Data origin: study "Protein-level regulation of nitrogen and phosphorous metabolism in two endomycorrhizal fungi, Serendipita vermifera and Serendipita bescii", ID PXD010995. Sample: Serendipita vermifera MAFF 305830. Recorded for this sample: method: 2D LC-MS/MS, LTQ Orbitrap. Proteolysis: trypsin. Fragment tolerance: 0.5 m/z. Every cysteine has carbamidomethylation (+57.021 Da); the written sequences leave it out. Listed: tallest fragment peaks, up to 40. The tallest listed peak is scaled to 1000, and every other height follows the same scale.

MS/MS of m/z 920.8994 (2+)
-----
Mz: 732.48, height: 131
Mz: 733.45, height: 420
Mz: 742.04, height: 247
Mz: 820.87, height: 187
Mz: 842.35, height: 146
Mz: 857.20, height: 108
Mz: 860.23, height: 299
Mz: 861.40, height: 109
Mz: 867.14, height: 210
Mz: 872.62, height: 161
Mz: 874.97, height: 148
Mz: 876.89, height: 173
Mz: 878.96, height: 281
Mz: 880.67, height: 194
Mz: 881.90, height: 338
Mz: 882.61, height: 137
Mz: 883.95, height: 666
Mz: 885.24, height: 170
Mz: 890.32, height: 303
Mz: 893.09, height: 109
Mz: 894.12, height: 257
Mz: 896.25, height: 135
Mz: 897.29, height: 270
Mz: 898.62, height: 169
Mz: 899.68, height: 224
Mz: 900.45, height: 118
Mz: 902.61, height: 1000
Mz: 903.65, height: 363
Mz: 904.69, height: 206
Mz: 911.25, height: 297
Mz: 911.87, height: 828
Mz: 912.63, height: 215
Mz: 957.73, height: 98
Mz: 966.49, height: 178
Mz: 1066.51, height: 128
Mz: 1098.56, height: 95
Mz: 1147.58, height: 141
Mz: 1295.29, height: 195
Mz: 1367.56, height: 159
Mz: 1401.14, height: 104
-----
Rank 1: unidentified